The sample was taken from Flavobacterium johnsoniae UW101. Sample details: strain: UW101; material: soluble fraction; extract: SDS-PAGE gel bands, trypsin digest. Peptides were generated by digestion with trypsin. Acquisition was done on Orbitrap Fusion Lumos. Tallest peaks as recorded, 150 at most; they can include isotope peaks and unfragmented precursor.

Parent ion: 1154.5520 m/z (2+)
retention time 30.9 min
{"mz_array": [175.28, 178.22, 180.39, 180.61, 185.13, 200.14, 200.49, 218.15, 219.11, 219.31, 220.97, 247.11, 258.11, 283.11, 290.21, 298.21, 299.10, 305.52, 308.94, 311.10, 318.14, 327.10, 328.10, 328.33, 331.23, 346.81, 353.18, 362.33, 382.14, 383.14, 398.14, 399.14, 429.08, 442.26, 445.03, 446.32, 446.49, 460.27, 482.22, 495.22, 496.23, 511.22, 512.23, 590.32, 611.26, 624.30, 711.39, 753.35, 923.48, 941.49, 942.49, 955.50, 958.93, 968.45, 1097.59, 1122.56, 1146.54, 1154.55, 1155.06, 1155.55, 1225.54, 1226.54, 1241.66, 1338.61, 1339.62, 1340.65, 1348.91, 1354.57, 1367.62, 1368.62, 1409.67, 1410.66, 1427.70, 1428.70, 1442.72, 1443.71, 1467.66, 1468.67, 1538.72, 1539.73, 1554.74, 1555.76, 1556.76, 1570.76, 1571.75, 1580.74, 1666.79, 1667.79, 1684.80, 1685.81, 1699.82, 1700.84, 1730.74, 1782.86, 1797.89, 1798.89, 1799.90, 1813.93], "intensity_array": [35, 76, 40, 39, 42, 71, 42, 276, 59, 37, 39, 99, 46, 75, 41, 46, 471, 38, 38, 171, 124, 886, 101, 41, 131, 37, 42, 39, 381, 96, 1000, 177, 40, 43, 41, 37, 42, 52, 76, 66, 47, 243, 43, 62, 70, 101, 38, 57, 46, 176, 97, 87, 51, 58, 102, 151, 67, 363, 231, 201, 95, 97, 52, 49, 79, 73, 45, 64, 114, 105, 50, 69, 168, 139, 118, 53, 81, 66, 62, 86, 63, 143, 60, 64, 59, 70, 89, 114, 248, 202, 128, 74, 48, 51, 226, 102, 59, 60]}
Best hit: M(+31.99)YALLEQSNERPPSAEEIAK (confidence 0.90)
Elemental formula: C98H158N26O36S | Calculated mass: 2307.1053 Da | Precursor mass error: -6.9 ppm | Bonds covered: 11 of 19 | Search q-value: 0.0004 | Protein: RNA polymerase, sigma 70 subunit, RpoD family (Fjoh_1433, A5FK06) | Taxon: Flavobacterium johnsoniae | Observed mass: 2307.089 Da | Stretches of unproven order: M1-Y2, S8-E10, P12-E16, A19-K20
Peak labels: {"185.13": "internal-AL", "200.14": "y(2)-H2O", "218.15": "y(2)", "258.11": "internal-EQ", "298.21": "internal-ALL", "299.10": "a(2)", "327.10": "b(2)", "328.10": "b(2) isotope", "331.23": "y(3)", "353.18": "internal-PPSA", "398.14": "b(3)", "399.14": "b(3) isotope", "442.26": "y(4)-H2O", "460.27": "y(4)", "482.22": "internal-PPSAE", "511.22": "b(4)", "512.23": "b(4) isotope", "611.26": "internal-PPSAEE", "624.30": "b(5)", "753.35": "b(6)", "923.48": "y(9)-H2O", "941.49": "y(9)", "942.49": "y(9) isotope", "1097.59": "y(10)", "1154.55": "parent(2+)", "1155.06": "parent(2+) isotope", "1155.55": "parent(2+) 2nd isotope", "1339.62": "a(11)", "1367.62": "b(11)", "1427.70": "y(13)", "1428.70": "y(13) isotope", "1555.76": "y(14)", "1556.76": "y(14) isotope", "1666.79": "y(15)-H2O", "1667.79": "y(15)-NH3", "1684.80": "y(15)", "1685.81": "y(15) isotope", "1797.89": "y(16)", "1798.89": "y(16) isotope", "1799.90": "y(16) 2nd isotope"}